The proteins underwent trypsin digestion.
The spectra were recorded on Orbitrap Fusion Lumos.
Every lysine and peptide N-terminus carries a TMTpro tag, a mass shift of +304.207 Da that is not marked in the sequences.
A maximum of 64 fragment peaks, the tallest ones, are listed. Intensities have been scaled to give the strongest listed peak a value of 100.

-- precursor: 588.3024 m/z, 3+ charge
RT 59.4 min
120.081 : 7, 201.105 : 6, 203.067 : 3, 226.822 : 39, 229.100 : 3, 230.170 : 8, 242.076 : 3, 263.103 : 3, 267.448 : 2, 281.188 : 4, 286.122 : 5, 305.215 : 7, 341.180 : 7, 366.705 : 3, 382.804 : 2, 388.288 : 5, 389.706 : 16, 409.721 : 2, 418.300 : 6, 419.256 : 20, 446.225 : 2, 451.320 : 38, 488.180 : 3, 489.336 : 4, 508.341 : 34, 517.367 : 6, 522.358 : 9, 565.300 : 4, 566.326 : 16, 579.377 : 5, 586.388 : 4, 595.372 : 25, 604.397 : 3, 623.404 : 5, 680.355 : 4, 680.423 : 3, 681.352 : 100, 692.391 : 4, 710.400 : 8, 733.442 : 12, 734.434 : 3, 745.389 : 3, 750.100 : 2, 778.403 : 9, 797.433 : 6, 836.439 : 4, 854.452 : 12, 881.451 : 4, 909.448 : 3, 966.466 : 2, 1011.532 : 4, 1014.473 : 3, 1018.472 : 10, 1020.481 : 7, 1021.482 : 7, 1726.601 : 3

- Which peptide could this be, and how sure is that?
    NFDPMGSDSGK, very strong

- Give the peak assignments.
  imm. F = 120.081, internal PM-CO = 201.105, internal SD = 203.067, internal PM = 229.100, internal FD = 263.103, internal PMG = 286.122, whole tag = 305.215, b1 = 419.256, y1 = 451.320, internal PMGSD = 488.180, y2 = 508.341, b2 = 566.326, y3 = 595.372, b3 = 681.352, y4-H2O = 692.391, y4 = 710.400, b4 = 778.403, y5 = 797.433, y6-H2O = 836.439, y6 = 854.452, a5 = 881.451, b5 = 909.448, b6 = 966.466

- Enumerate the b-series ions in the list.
  b1, b2, b3, b4, b5 and b6.

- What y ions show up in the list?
  y1, y2, y3, y4, y5 and y6.

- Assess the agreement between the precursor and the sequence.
  The calculated m/z equals 588.3024; accordingly, the error equals +0.1 ppm.